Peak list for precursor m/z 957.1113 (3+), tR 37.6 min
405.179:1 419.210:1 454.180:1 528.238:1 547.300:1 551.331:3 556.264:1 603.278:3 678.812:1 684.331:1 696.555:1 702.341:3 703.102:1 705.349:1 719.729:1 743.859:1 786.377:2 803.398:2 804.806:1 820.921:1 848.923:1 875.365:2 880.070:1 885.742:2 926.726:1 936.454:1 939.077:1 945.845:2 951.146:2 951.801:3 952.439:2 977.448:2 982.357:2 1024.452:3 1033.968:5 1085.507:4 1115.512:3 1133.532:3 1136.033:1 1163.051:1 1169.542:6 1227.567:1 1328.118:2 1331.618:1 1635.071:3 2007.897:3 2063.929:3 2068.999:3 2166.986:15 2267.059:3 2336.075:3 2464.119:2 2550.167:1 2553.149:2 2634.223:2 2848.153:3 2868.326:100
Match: SQTSQAVTGGH(ox)TQIQAGSHTETVEQDR [20%]; SQTSQAVTGGHTQIQAGSH(ox)TETVEQDR [20%]
These differ only in where the modification sits.
Annotated peaks (best match): 977.448 y8; 1033.968 y19(2+); 2267.059 y21; 1169.542 y22(2+); 2553.149 y24; 603.278 b6; 702.341 b7; 803.398 b8; 684.331 b7-H2O; 786.377 b8-NH3

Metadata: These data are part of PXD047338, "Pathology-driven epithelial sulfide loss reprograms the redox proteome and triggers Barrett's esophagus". Sample species: Homo sapiens. The study examines protein persulfidation and total proteome changes in esophageal epithelium across healthy squamous, reflux-exposed (GERD) and metaplastic (Barrett's esophagus) tissue from patients. Experimental models altering hydrogen sulfide levels are also used. The sample: material: esophageal biopsy. Digested with trypsin. Source instrument: timsTOF Pro 2.